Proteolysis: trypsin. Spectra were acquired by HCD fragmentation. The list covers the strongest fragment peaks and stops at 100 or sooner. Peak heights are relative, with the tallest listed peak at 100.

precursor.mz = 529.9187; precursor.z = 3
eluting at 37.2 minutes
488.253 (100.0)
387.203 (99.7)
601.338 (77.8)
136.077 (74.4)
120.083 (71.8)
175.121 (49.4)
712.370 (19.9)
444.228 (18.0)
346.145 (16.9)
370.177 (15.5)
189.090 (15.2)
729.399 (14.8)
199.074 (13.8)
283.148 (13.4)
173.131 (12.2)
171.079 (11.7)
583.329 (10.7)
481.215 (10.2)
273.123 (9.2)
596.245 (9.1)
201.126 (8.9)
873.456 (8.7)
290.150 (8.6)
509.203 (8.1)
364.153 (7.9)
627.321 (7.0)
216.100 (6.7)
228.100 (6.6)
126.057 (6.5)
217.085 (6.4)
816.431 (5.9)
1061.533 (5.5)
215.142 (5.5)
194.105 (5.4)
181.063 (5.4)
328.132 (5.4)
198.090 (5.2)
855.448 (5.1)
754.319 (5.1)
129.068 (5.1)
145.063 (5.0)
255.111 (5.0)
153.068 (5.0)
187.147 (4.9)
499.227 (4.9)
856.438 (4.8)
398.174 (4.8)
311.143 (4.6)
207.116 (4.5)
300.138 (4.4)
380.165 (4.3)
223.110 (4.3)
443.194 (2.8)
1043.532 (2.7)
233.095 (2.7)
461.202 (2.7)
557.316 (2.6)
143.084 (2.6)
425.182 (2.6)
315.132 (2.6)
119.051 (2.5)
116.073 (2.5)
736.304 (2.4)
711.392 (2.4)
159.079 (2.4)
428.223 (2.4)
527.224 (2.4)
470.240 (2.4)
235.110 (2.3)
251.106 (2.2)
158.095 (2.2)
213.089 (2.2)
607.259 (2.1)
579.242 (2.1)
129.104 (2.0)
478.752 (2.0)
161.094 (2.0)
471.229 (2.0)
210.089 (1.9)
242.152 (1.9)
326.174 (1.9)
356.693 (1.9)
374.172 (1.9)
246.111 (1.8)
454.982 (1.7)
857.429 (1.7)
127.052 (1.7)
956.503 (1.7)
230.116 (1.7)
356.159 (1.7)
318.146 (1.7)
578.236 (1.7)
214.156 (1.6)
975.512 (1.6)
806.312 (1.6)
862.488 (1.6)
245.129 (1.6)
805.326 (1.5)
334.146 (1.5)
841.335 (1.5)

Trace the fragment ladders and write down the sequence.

Precursor neutral mass is 1586.734 Da (m/z 529.9187, charge state 3+).

Here is the y series, read from the C-terminus and starting from water plus a proton (19.018):
y1 175.121: +156.103 = R
y2 290.150: +115.029 = D
y3 387.203: +97.053 = P
y4 488.253: +101.050 = T
y5 601.338: +113.085 = L/I
y6 729.399: +128.061 = Q
y7 816.431: +87.032 = S
y8 873.456: +57.025 = G
y10 1061.533: +188.077 = possibly G + M, or S + T (order not shown)
Delta (MH+ - last y): 526.21 = residues not identified by this step

The b series goes from the N-terminus, and its starting value is a proton (1.007):
b2 217.085: +216.078 = possibly D + T, or E + S (order not shown)
b3 364.153: +147.068 = F
b4 527.224: +163.071 = Y

These steps get as far as [216.078 Da]FY[188.077 Da]GSQLTPDR, leaving the gaps open. L = Leu or Ile.

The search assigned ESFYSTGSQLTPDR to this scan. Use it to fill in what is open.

- ES: calculated 216.075, observed 216.078
- ST: calculated 188.080, observed 188.077
Its calculated mass is 1586.721 Da, and the precursor gives 1586.734.

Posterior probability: 99%
Identified fragments: 488.253 [y4], 387.203 [y3], 601.338 [y5], 136.077 [imm Y], 120.083 [imm F], 175.121 [y1], 712.370 [y6-NH3], 346.145 [b3-H2O], 370.177 [y3-NH3], 189.090 [a2], 729.399 [y6], 199.074 [b2-H2O], 283.148 [internal-FY-CO], 583.329 [y5-H2O], 273.123 [y2-NH3], 596.245 [b5-H2O], 873.456 [y8], 290.150 [y2], 364.153 [b3], 216.100 [internal-SQ], 228.100 [internal-STG-H2O], 217.085 [b2], 816.431 [y7], 1061.533 [y10], 215.142 [internal-LT], 194.105 [y3^2], 198.090 [internal-SQ-H2O], 855.448 [y8-H2O], 754.319 [b7-H2O], 145.063 [internal-GS], 187.147 [internal-LT-CO], 499.227 [a4], 398.174 [internal-SFY], 311.143 [internal-FY], 207.116 [internal-SF-CO], 380.165 [internal-SFY-H2O], 223.110 [internal-YS-CO], 1043.532 [y10-H2O], 233.095 [internal-YS-H2O], 711.392 [y6-H2O], 159.079 [internal-TG], 428.223 [y8-H2O^2], 527.224 [b4], 470.240 [y4-H2O], 235.110 [internal-SF], 251.106 [internal-YS], 158.095 [y1-NH3], 213.089 [internal-PD], 478.752 [y9-H2O^2], 471.229 [y4-NH3], 242.152 [internal-QL], 356.693 [y6-NH3^2], 374.172 [internal-TGSQ], 246.111 [internal-STG], 127.052 [internal-GS-H2O], 214.156 [internal-QL-CO]